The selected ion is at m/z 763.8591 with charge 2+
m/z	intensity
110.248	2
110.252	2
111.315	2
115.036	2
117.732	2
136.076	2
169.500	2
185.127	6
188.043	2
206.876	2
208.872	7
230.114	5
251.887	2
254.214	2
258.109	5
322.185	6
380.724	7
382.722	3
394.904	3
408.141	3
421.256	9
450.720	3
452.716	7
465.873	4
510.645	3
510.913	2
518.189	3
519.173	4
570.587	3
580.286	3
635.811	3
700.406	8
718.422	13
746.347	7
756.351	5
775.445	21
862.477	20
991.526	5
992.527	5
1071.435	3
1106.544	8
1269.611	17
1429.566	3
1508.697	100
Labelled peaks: imm. Y at 136.076 | y1 at 185.127 | a2 at 230.114 | b2 at 258.109 | y2 at 322.185 | int. EYD at 408.141 | y3 at 421.256 | b4-H2O at 518.189 | b4-NH3 at 519.173 | y6-H2O at 700.406 | y6 at 718.422 | y7 at 775.445 | y8 at 862.477 | y9 at 991.526 | y9 isotope at 992.527 | y10 at 1106.544 | y11 at 1269.611
Interpretation: QEYDESGPSIVHR[Label:13C(6)15N(4)]
Confidence: 99%
Modified residues: a heavy SILAC label on R13; Formula: C58[13C]6H97N15[15N]4O24; Calculated mass: 1525.7037 Da; Mass error: -0.0 ppm; Intensity explained: 43%; Order not shown by the fragments: Q1-E2, P8-I10

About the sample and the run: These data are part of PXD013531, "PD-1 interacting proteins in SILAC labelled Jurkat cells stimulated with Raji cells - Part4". This sample is of Homo sapiens origin. Experimental condition: strain: Jurkat T cells with heavy-labelled Raji B cells; material: PD-1-OST affinity-purified complexes from cell lysate; extract: Strep-Tactin affinity purification. enzyme=trypsin. Instrument used: Orbitrap Fusion Lumos. Multiply charged fragments may be listed at their singly charged m/z, since the data were charge-deconvoluted.